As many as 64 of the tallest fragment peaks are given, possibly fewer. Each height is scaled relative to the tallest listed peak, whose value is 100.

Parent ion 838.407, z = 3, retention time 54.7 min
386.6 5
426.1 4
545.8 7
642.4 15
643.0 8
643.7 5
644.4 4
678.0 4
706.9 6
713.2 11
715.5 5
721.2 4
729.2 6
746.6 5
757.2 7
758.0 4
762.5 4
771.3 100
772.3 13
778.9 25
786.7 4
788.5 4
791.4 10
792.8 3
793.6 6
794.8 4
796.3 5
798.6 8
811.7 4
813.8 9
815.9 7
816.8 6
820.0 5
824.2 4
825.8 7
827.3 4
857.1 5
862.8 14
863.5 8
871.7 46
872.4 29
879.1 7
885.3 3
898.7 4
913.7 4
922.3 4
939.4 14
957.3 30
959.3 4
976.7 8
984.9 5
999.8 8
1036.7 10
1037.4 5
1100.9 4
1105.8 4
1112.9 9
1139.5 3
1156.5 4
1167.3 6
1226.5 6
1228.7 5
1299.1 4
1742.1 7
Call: EVESALQTVDLNEGDAAPEPTEAK
Conf.: very likely, 90%
Modifications: none | Elemental formula: C105H169N27O44 | Matched intensity: 48% | Bond coverage: 6 of 23 | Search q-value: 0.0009 | From protein: Breast carcinoma-amplified sequence 1 (BCAS1, O75363) | Protein positions: 408-431 | Taxon: Homo sapiens | Neutral mass: 2512.199 Da | Order not fixed by the main ion series: E1-A5, L6-Q7, T8-V9, L11-A17, P18-E19, P20-K24
Ions assigned: 771.3 y7 | 871.7 b17²⁺ | 957.3 b9 | 778.9 y15²⁺ | 862.8 b17-H2O²⁺ | 939.4 b9-H2O | 772.3 y7 iso1 | 999.8 y19²⁺ | 757.2 b7 | 879.1 y17²⁺ | 984.9 b19²⁺ | 827.3 b16-H2O²⁺ | 721.2 y14²⁺ | 824.2 y8-H2O | 1139.5 b22-H2O²⁺

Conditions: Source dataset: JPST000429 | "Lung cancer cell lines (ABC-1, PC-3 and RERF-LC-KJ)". Sample species: Homo sapiens. Sample conditions: strain: RERF-LC-KJ; material: cells; health: lung adenocarcinoma. Peptides were generated by digestion with trypsin. For these measurements the instrument was LTQ Orbitrap and fragmentation was done by CID. Fragment m/z values are accurate only to about 0.5.